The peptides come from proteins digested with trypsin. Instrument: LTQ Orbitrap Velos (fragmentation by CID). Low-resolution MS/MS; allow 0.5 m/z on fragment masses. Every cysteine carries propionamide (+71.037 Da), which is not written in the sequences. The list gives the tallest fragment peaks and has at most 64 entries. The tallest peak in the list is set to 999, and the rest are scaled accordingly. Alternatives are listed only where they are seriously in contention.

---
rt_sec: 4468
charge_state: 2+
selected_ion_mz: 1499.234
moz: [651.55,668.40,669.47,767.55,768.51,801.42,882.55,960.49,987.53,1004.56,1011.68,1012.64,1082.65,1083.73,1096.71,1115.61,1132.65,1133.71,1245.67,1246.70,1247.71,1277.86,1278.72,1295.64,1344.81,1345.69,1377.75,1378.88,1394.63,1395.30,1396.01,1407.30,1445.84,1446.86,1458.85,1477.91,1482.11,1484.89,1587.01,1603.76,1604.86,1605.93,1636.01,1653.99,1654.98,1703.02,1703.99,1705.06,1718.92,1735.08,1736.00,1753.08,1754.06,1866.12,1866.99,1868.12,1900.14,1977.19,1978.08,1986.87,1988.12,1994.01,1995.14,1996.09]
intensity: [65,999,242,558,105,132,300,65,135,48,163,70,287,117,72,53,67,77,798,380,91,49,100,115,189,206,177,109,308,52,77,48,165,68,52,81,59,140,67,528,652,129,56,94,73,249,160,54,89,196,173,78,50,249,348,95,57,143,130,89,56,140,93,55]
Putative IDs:
  LANEGGIYWQYVTGTVYAEDVPGPLER [almost certain, 99%]
Mods: none
Calculated mass: 2996.4556 Da
Share of listed intensity explained: 87%
Measured neutral mass: 2996.453 Da
Marked peaks:
- 651.55: y6-NH3
- 668.40: y6
- 669.47: y6 isotope
- 767.55: y7
- 768.51: y7 isotope
- 801.42: b8-NH3
- 882.55: y8
- 987.53: b9-NH3
- 1004.56: b9
- 1011.68: y9
- 1012.64: y9 isotope
- 1082.65: y10
- 1083.73: y10 isotope
- 1115.61: b10-NH3
- 1132.65: b10
- 1245.67: y11
- 1246.70: y11 isotope
- 1277.86: b11-H2O
- 1278.72: b11-NH3
- 1295.64: b11
- 1344.81: y12
- 1377.75: b12-NH3
- 1378.88: b12-NH3 isotope
- 1394.63: b12
- 1407.30: y25++
- 1445.84: y13
- 1446.86: y13 isotope
- 1477.91: b13-H2O
- 1484.89: y14-H2O
- 1587.01: y15-NH3
- 1603.76: y15
- 1604.86: y15 isotope
- 1636.01: b15-H2O
- 1653.99: b15
- 1654.98: b15 isotope
- 1703.02: y16
- 1703.99: y16 isotope
- 1735.08: b16-H2O
- 1753.08: b16
- 1754.06: b16 isotope
- 1866.12: y17
- 1866.99: y17 isotope
- 1977.19: y18-NH3
- 1978.08: y18-NH3 isotope
- 1986.87: b18
- 1994.01: y18
- 1995.14: y18 isotope